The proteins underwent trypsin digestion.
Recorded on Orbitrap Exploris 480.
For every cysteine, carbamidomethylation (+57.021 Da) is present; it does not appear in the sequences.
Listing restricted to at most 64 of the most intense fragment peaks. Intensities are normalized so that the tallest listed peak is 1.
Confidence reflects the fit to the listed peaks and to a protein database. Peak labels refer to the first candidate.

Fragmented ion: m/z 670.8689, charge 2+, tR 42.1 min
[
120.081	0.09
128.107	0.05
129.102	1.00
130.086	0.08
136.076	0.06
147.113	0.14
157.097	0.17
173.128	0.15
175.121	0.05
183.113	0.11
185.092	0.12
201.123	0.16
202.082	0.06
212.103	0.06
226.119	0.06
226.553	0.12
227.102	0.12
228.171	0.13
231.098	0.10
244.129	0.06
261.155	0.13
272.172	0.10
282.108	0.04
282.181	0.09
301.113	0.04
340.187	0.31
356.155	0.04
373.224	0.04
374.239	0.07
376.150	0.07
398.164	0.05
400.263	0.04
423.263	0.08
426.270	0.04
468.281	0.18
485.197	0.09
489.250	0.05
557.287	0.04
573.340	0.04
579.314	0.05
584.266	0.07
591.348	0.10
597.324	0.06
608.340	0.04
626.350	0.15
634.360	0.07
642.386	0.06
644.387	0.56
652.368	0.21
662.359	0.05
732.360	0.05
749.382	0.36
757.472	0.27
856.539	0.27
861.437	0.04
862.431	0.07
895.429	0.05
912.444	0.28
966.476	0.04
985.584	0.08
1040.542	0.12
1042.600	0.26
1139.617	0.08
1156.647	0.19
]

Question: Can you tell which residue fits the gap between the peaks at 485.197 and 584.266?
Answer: The step is 99.069; valine (V) has residue mass 99.068 and matches it.

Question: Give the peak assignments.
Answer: 120.08 = imm F | 157.10 = a2 | 175.12 = y1 | 185.09 = b2 | 272.17 = y2 | 282.11 = b3-NH3 | 301.11 = internal NGE | 356.16 = b4 | 373.22 = internal PFK | 398.16 = internal PNGE | 400.26 = y3 | 485.20 = b5 | 584.27 = b6 | 644.39 = y5 | 662.36 = prec-NH3^2 | 757.47 = y6 | 856.54 = y7 | 985.58 = y8 | 1042.60 = y9 | 1139.62 = y10-NH3 | 1156.65 = y10

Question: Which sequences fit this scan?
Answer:
#1 SPNGEVLPFKPR - 0.99

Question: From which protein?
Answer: 1-acyl-sn-glycerol-3-phosphate acyltransferase (Ferpe_1315, H9UCZ9), residues 172 to 183.

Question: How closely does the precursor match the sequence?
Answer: The theoretical m/z is 670.8697, which gives an error of -1.2 ppm.

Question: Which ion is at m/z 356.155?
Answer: You are looking at b4 at m/z 356.155, which corresponds to the first 4 residues (SPNG), charge 1+.

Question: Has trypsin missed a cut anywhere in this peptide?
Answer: Zero missed sites.